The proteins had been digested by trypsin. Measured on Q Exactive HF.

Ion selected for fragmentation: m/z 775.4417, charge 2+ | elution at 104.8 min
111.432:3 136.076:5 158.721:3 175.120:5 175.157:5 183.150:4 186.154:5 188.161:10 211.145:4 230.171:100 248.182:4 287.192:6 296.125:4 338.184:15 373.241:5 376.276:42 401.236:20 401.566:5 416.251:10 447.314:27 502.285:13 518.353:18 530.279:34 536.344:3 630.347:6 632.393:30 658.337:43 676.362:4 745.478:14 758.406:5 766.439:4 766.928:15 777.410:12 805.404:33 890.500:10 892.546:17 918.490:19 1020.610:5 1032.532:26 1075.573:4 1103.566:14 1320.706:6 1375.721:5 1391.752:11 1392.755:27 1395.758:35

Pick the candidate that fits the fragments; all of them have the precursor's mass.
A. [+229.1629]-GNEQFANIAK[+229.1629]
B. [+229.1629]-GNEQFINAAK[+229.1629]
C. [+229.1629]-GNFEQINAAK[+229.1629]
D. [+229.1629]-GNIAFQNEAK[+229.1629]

[+229.1629]-GNEQFINAAK[+229.1629], option B. Matching b and y ions: 12 for A, 16 for B, 12 for C and 5 for D.

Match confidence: 0.99
What each peak is: 230.171 intact tag, 658.337 b(4), 376.276 y(1), 530.279 b(3), 805.404 b(5), 632.393 y(4), 447.314 y(2), 1032.532 b(7), 401.236 b(2), 918.490 b(6), 518.353 y(3), 892.546 y(6), 766.928 precursor-NH3++, 745.478 y(5), 1103.566 b(8), 502.285 a(3), 777.410 a(5), 890.500 a(6), 287.192 b(1), 1020.610 y(7), 373.241 y(5)++, 1075.573 a(8), 766.439 precursor-H2O++